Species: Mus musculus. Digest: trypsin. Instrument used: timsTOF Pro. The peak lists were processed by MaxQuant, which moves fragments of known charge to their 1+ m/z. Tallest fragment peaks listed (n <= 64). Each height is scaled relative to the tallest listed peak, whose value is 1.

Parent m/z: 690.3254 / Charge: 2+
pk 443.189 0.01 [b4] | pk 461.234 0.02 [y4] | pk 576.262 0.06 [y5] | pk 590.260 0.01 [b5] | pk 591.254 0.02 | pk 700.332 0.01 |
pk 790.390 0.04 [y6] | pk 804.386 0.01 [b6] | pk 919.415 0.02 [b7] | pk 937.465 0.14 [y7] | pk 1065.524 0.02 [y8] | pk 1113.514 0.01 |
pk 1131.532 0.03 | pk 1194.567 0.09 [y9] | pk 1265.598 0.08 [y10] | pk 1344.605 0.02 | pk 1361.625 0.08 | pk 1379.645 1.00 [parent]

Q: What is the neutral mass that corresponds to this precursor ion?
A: 1378.636 Da, i.e. (m/z − 1.00728) × 2.

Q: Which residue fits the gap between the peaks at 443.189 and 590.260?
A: The step is 147.071; phenylalanine (F) has residue mass 147.068 and matches it.

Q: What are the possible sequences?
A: NAEQFK[hydroxyisobutyryl]DQADK (confidence 0.90)